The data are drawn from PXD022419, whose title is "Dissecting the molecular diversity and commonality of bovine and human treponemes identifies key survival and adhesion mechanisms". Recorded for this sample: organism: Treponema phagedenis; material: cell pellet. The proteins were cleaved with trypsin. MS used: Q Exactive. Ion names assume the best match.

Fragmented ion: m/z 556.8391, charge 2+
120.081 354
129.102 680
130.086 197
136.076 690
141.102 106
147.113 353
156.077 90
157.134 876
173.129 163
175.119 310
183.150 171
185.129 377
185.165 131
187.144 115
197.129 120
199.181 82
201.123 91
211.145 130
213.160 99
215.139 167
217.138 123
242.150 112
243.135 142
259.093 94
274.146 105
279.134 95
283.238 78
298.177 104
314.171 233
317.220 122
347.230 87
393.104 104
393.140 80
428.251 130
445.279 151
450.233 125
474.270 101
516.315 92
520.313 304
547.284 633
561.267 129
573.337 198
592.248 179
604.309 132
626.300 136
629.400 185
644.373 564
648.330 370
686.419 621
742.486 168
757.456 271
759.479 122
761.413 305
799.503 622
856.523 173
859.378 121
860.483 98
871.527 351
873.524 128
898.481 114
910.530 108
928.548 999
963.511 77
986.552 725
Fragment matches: y1 +K = 147.113, y3 +GI = 317.220, y4 +Q = 445.279, y5 +Q = 573.337, y6 +L = 686.419, y7 +L = 799.503, y8 +E = 928.548, b2 +AI = 185.129, b3 +E = 314.171, y1-H2O = 129.102, y1-NH3 = 130.086, y4-NH3 = 428.251, y8-H2O = 910.530, a2 = 157.134
ID: AIELLQQGIK
Conf.: firm, 99%
Other contenders: -
Modified residues: none
Theoretical neutral mass: 1111.6601 Da
Intensity explained: 37%
Measured neutral mass: 1111.664 Da
Another precursor seems to contribute: YQGNEFAVITPSTSR (3+, m/z 557.28): y1 = 175.119, y4 = 450.233, y5 = 547.284, y6 = 648.330, y7 = 761.413, y8 = 860.483